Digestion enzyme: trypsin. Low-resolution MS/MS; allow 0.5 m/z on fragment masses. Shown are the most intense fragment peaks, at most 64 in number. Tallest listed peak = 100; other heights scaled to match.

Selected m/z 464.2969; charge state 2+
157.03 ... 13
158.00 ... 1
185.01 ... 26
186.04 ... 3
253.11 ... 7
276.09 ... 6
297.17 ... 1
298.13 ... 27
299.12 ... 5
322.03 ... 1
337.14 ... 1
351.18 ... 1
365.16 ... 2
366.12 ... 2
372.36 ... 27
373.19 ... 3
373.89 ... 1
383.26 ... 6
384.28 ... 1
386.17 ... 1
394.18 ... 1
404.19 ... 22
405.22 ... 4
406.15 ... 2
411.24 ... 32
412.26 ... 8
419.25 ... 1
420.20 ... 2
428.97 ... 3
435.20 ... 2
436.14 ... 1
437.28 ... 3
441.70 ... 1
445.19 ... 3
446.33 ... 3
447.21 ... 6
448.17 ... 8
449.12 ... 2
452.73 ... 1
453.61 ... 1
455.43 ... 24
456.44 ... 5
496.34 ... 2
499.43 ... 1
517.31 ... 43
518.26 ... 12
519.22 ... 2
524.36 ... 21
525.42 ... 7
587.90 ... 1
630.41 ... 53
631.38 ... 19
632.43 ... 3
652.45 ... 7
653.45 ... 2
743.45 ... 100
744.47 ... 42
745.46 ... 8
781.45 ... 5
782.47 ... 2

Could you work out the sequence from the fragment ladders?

The neutral mass is 926.579 Da for the 2+ precursor at m/z 464.2969.

From a start of water plus a proton (19.018), the y ions read from the C-terminal end:
y2 276.09: +257.07 = a gap, perhaps A + W, or E + K/Q, or R + T
y3 404.19: +128.10 = K/Q
y4 517.31: +113.12 = L/I
y5 630.41: +113.10 = L/I
y6 743.45: +113.04 = L/I
Delta mass, final y ion to intact peptide (MH+): 184.14 = a gap, perhaps A + L/I, or P + S

Start at 1.007 (a proton) and follow the b series from the N-terminus:
b2 185.01: +184.00 = a gap, perhaps A + L/I, or P + S
b3 298.13: +113.12 = L/I
b4 411.24: +113.11 = L/I
b5 524.36: +113.12 = L/I
b6 652.45: +128.09 = K/Q
b7 781.45: +129.00 = E
Delta mass, final b ion to full peptide (MH+ minus water): 128.13 = K/Q

These steps get as far as <gap 184.00>LLL(K/Q)E(K/Q), leaving the gaps open. Each L may be isoleucine.

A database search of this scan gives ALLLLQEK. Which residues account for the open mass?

184.00 Da is AL, whose residues add up to 184.121.
Its calculated mass is 926.580 Da, and the precursor gives 926.579.

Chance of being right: 99%
Peaks accounted for: 276.09 y2, 404.19 y3, 517.31 y4, 630.41 y5, 743.45 y6, 372.36 y6^2, 185.01 b2, 298.13 b3, 411.24 b4, 524.36 b5, 652.45 b6, 781.45 b7, 157.03 a2, 383.26 a4, 455.43 precursor-18^2, 405.22 y3 M+1, 412.26 b4 M+1, 518.26 y4 M+1, 525.42 b5 M+1, 631.38 y5 M+1, 653.45 b6 M+1, 744.47 y6 M+1, 782.47 b7 M+1